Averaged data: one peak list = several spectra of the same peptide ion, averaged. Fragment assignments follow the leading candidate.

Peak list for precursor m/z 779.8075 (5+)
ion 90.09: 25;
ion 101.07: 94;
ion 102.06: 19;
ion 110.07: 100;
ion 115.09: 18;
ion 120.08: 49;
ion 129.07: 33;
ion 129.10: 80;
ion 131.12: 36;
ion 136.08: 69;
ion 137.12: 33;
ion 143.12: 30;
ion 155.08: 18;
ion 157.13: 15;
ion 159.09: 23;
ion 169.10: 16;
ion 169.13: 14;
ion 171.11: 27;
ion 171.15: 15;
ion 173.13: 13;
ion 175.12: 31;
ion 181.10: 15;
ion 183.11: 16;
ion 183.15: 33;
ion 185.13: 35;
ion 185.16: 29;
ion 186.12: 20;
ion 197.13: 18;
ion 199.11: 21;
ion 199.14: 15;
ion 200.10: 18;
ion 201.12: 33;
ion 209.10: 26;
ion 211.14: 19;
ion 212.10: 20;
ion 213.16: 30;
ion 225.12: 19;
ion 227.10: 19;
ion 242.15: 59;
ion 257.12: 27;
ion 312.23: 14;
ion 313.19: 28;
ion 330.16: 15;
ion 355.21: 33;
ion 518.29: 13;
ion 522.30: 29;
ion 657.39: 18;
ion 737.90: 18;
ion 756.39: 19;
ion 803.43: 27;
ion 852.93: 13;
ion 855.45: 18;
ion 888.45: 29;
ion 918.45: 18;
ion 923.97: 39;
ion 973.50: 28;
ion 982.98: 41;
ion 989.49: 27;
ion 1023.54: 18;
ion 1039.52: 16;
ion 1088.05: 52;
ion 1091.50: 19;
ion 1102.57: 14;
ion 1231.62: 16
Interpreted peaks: [(175.12, "y1 +R"), (522.30, "y4 +ALY"), (982.98, "y16^2"), (1039.52, "y17^2 +L"), (1088.05, "y18^2 +P"), (242.15, "b2 +LQ"), (313.19, "b3 +A"), (225.12, "b2-NH3"), (101.07, "imm(Q)"), (102.06, "imm(E)"), (136.08, "imm(Y)")]
Sequences that fit:
* LQAAPEEDLRPTLTGKPLSEEVQEVLEERDALYR (weak)

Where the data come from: Organism of origin: Escherichia coli. Fragmentation = HCD.